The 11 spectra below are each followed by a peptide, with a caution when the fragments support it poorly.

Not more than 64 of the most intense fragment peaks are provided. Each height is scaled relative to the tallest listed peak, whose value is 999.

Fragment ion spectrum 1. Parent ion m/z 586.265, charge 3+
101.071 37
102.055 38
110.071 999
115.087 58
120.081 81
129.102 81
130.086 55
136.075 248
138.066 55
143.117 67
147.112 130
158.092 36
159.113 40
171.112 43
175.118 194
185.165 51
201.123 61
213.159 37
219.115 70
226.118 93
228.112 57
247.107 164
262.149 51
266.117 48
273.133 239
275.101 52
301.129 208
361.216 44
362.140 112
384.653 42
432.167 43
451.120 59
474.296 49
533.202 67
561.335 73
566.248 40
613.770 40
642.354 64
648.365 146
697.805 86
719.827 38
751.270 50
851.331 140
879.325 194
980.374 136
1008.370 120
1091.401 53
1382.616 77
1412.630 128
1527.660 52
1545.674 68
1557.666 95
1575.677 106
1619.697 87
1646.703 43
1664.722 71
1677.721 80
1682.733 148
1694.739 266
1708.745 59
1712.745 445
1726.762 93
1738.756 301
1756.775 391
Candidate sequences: {"HYSVPEQETSSLVSR + a calcium ion in place of two protons (+37.947 Da) (site open)": 0.90}
Neutral mass: 1755.773 Da
Ion assignments: 110.071 Imm-H; 1756.775 p; 136.075 Imm-Y; 273.133 a2; 301.129 b2; 879.325 b7; 175.118 y1; 648.365 y6; 851.331 a7; 980.374 a8; 1008.370 b8; 1619.697 y14; 561.335 y5; 1091.401 b9-H2O; 262.149 y2; 751.270 b6; 474.296 y4; 361.216 y3; 719.827 y13-H2O^2; 102.055 Imm-E; 101.071 Imm-Q; 158.092 y1-NH3

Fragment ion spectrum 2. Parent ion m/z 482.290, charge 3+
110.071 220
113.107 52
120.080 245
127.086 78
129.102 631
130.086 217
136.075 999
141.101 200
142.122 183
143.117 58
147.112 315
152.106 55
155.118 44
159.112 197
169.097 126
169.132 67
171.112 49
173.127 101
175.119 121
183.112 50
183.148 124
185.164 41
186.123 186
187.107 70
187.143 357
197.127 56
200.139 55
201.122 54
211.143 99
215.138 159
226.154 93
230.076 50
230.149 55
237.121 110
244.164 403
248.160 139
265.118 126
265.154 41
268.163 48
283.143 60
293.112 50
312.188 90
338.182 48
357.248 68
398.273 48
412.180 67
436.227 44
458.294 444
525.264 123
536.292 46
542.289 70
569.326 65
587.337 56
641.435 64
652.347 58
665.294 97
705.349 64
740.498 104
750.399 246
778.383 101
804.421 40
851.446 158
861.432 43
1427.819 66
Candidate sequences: {"KADNLYVK[+57.0215]VLPK": 0.75, "other": 0.25}
Neutral mass: 1443.848 Da
Ion assignments: 136.075 Imm-Y; 129.102 y1-H2O; 244.164 y2; 147.112 y1; 130.086 y1-NH3; 525.264 b5-NH3; 740.498 y6; 226.154 y2-H2O; 542.289 b5; 357.248 y3; 412.180 b4-NH3; 641.435 y5; 705.349 b6; 200.139 b2; 183.112 b2-NH3; 398.273 K[+57.0215]VL internal; 536.292 b9-NH3^2; 804.421 b7

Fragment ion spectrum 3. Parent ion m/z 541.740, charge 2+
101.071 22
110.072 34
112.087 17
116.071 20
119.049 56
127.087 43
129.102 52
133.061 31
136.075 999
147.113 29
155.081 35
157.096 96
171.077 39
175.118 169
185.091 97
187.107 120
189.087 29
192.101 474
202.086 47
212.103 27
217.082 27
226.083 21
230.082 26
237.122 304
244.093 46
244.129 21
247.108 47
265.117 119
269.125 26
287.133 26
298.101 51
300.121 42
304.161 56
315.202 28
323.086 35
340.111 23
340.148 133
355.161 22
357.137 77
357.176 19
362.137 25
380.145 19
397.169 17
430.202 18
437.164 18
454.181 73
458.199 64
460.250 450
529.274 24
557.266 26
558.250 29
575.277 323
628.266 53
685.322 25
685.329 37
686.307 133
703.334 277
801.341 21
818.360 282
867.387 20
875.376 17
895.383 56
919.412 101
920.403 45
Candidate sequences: {"YTDQN[+0.9840]GVER": 0.99}
Mods: deamidation on N5 | Calculated mass: 1081.4676 Da | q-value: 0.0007 | Neutral mass: 1081.465 Da
Ion assignments: 136.075 Imm-Y; 460.250 y4; 575.277 y5; 237.122 a2; 818.360 y7; 703.334 y6; 175.118 y1; 686.307 y6-NH3; 265.117 b2; 919.412 y8; 157.096 GV internal; 304.161 y2; 129.102 GV-CO internal; 247.108 b2-H2O; 244.093 DQ internal; 685.329 y6-H2O; 189.087 TD-CO internal; 558.250 y5-NH3; 217.082 TD internal; 287.133 y2-NH3; 557.266 y5-H2O; 362.137 b3-H2O; 101.071 Imm-Q; 801.341 y7-NH3; 380.145 b3; 112.087 Imm-R-NH3

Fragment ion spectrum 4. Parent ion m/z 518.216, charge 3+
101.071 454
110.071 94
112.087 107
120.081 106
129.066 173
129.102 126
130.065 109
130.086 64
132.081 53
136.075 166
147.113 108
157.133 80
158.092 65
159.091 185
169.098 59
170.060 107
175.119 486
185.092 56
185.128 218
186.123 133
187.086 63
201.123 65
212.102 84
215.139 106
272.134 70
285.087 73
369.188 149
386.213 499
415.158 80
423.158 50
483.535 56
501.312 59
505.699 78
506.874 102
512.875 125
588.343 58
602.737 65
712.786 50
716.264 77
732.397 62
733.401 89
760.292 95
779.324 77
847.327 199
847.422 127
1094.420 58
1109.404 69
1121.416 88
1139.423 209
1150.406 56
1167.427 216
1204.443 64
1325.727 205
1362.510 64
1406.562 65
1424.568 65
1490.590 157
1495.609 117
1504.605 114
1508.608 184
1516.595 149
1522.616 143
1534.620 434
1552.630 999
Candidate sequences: {"GATTQFGSSYEPNR plus a calcium ion in place of two protons (+37.947 Da), site not determined": 0.40, "other": 0.60}
Neutral mass: 1551.626 Da
Ion assignments: 1552.630 p; 386.213 y3; 175.119 y1; 101.071 a2; 1167.427 b11; 1139.423 a11; 129.066 b2; 136.075 Imm-Y; 369.188 y3-NH3; 1495.609 y13; 112.087 Imm-R-NH3; 120.081 Imm-F; 212.102 b3-H2O; 716.264 y5; 272.134 y2-NH3; 602.737 y10-H2O^2; 158.092 y1-NH3; 1424.568 y12; 1406.562 y12-H2O; 1094.420 y9; 1150.406 b11-NH3; 712.786 y12^2

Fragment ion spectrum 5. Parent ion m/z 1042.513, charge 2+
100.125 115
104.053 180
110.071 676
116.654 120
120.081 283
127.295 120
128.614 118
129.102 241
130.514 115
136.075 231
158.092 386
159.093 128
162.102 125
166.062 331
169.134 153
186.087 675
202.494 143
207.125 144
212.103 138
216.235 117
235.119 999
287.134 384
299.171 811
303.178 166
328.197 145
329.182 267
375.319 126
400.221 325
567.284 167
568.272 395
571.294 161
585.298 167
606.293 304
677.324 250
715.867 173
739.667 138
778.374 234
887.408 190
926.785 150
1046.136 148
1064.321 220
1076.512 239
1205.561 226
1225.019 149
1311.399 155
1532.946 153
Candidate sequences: {"NALTNAMYQAVQTAMEQAK selected as M+1": 0.75, "NALTNAMYQ[+0.9840]AVQTAMEQAK": 0.10, "other": 0.15}
Neutral mass: 2083.011 Da (M+1 peak)
Ion assignments, assuming the first: 299.171 b3; 186.087 b2; 568.272 b6-NH3; 158.092 a2; 287.134 TNA internal; 400.221 b4; 606.293 y5; 329.182 y3-NH3; 677.324 y6; 129.102 y1-H2O; 778.374 y7; 136.075 Imm-Y; 104.053 Imm-M; 567.284 b6-H2O; 585.298 b6; 328.197 y3-H2O

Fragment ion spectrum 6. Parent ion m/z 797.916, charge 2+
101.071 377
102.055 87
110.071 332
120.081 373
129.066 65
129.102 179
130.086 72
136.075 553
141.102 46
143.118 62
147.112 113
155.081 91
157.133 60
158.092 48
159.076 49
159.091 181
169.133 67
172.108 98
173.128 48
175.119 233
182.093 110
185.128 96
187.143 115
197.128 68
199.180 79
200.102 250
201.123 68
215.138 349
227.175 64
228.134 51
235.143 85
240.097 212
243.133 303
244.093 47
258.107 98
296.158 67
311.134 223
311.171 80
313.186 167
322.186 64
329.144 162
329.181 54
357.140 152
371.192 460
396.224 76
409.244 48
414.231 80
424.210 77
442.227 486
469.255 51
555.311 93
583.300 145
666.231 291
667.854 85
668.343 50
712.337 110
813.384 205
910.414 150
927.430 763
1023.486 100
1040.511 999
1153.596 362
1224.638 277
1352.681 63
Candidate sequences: no reliable match
Neutral mass: 1593.817 Da

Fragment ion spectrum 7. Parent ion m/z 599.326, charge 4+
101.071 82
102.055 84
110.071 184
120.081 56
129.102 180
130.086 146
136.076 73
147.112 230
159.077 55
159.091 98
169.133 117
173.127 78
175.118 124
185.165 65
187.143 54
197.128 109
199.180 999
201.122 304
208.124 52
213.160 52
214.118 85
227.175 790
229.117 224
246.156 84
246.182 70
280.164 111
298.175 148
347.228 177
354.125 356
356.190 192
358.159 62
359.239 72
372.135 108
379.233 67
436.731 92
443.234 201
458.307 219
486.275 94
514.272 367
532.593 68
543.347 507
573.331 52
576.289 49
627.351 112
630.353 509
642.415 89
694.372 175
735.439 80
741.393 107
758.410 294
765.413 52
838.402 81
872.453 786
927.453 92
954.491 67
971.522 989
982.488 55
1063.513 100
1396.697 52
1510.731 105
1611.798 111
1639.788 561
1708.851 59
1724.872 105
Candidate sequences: {"RANTAINEGHFK[+57.0215]NEIVPVTVK": 0.60, "RANTAINEGH[+57.0215]FKNEIVPVTVK": 0.10, "other": 0.30}
Neutral mass: 2393.275 Da
Ion assignments, assuming the first: 1639.788 b14; 543.347 y5; 514.272 b5; 147.112 y1; 443.234 b4; 110.071 Imm-H; 129.102 y1-H2O; 347.228 y3; 298.175 PVT internal; 130.086 y1-NH3; 627.351 b6; 280.164 PVT-H2O internal; 1611.798 a14; 741.393 b7; 1510.731 b13; 486.275 a5; 927.453 b9; 642.415 y6; 102.055 Imm-E; 246.182 y2; 120.081 Imm-F; 1396.697 b12

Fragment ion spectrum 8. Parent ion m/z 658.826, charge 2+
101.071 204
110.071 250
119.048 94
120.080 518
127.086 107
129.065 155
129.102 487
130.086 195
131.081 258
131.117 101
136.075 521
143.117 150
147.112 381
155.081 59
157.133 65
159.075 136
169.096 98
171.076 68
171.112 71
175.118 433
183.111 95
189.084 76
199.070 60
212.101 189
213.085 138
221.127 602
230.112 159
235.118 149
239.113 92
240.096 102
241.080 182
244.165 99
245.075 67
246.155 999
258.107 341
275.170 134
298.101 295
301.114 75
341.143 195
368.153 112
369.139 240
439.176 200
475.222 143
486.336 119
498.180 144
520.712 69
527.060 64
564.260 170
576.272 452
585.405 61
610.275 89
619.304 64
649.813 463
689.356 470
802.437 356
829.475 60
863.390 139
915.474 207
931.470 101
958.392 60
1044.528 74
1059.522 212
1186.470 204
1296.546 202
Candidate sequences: {"QEGAELLTGGN[+0.9840]AR": 0.98}
Mods: deamidation on N11 | Calculated mass: 1315.6368 Da | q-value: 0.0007 | Neutral mass: 1315.637 Da
Ion assignments: 246.155 y2; 689.356 y7; 649.813 p-H2O^2; 576.272 y6; 175.118 y1; 802.437 y8; 258.107 b2; 298.101 b3-NH3; 131.081 TG-CO internal; 369.139 b4-NH3; 1059.522 y11; 101.071 a1; 241.080 b2-NH3; 230.112 a2; 129.065 GA internal; 498.180 b5-NH3; 475.222 y5; 159.075 TG internal; 368.153 b4-H2O; 240.096 b2-H2O; 931.470 y9; 610.275 b6-H2O; 301.114 GGN[+0.9840]A internal

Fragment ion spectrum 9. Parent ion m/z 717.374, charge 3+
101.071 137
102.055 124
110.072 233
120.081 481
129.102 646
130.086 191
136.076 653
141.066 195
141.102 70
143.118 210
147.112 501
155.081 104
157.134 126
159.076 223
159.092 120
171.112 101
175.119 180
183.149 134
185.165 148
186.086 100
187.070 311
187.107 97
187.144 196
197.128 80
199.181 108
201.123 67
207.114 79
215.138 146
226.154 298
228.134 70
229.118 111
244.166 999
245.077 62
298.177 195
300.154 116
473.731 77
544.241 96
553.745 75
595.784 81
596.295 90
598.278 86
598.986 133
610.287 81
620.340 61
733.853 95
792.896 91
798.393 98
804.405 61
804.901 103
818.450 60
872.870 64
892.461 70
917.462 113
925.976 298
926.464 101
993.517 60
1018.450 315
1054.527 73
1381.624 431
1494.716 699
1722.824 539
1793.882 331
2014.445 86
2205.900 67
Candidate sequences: {"GEIGPIANLDSLYLVEALPK plus a calcium ion in place of two protons (+37.947 Da), site not determined": 0.40, "other": 0.60}
Neutral mass: 2149.100 Da
Ion assignments: 244.166 y2; 1494.716 b14; 136.076 Imm-Y; 129.102 y1-H2O; 1722.824 b16; 147.112 y1; 1381.624 b13; 1793.882 b17; 1018.450 b10; 187.070 b2; 925.976 y17^2; 226.154 y2-H2O; 159.076 a2; 143.118 IG-CO internal; 130.086 y1-NH3; 102.055 Imm-E; 300.154 b3; 917.462 y17-NH3^2; 229.118 VE internal; 155.081 GP internal; 171.112 IG internal; 186.086 AN internal; 228.134 NL internal; 201.123 SL internal; 620.340 b7-H2O

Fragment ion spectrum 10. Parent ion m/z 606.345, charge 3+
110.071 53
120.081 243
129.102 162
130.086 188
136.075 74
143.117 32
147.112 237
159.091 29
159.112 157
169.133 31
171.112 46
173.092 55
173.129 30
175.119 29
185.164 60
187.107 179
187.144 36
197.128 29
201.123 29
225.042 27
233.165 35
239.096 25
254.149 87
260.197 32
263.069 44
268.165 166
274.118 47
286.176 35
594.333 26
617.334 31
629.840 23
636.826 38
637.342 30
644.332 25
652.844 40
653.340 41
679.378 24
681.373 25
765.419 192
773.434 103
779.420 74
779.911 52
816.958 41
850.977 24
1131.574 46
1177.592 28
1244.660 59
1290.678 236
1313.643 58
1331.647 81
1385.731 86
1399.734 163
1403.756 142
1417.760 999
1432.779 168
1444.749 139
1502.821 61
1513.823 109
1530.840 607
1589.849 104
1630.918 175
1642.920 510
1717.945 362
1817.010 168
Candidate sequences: none found
Neutral mass: 1816.013 Da

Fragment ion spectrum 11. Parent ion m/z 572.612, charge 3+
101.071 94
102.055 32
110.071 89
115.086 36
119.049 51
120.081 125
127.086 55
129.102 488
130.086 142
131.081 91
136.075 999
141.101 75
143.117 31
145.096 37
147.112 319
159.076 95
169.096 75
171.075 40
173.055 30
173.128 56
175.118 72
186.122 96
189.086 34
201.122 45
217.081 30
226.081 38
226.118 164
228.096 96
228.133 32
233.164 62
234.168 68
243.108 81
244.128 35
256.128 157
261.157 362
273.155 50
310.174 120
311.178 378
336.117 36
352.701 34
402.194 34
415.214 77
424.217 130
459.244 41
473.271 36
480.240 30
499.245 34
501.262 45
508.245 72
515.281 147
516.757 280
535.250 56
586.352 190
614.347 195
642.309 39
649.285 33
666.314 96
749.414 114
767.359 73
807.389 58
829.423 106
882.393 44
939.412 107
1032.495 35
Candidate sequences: {"ISK[+57.0215]EVYGDTNQYNK": 0.70, "other": 0.30}
Neutral mass: 1714.814 Da
Ion assignments: 136.075 Imm-Y; 129.102 y1-H2O; 261.157 y2; 147.112 y1; 614.347 b5; 586.352 a5; 515.281 b4; 130.086 y1-NH3; 424.217 y3; 939.412 y8; 666.314 y5; 101.071 Imm-Q; 131.081 y2^2; 243.108 NQ internal; 767.359 y6; 535.250 y4-NH3; 173.128 a2; 273.155 SK[+57.0215] internal; 201.122 b2; 501.262 SK[+57.0215]EV internal; 882.393 y7; 336.117 YGD internal; 244.128 y2-NH3; 1032.495 b9-H2O; 189.086 DT-CO internal; 402.194 SK[+57.0215]E internal; 649.285 y5-NH3; 102.055 Imm-E; 173.055 GD internal; 217.081 DT internal

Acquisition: Proteins were subjected to digestion with trypsin. Spectrometer: Q Exactive. Peaks come from MaxQuant's processed lists, in which most multiply charged fragments are given as 1+.